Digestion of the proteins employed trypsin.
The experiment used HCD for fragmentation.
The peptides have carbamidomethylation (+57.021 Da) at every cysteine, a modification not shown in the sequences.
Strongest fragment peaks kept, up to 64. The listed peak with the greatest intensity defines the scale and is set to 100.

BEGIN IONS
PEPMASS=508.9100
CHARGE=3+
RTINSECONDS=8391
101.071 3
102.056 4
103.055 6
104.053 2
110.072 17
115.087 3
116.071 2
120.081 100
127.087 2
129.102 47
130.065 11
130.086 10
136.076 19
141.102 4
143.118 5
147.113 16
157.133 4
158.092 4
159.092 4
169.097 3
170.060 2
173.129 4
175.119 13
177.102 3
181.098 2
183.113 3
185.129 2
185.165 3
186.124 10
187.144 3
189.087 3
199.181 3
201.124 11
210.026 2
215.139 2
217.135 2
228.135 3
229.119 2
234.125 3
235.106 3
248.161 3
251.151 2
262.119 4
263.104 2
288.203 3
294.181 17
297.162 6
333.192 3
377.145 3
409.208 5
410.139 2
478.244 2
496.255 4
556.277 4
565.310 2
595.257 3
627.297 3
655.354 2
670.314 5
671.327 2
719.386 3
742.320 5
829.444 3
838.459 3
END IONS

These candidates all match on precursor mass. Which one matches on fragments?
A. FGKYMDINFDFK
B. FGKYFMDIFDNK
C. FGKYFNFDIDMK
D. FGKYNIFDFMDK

The peptide is FGKYMDINFDFK (A).

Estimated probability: 95%
Peak assignments: 104.053 is imm. M; 120.081 is imm. F; 129.102 is y1-H2O; 130.086 is y1-NH3; 136.076 is imm. Y; 147.113 is y1; 158.092 is b3-H2O++; 177.102 is a2; 186.124 is internal-GK; 201.124 is internal-DI-CO; 228.135 is internal-IN; 229.119 is internal-DI; 234.125 is internal-NF-CO; 235.106 is internal-FD-CO; 262.119 is internal-NF; 263.104 is internal-FD; 294.181 is y2; 333.192 is b3; 377.145 is internal-NFD; 409.208 is y3; 410.139 is internal-YMD; 478.244 is b4-H2O; 496.255 is b4; 556.277 is y4; 627.297 is b5; 670.314 is y5; 742.320 is b6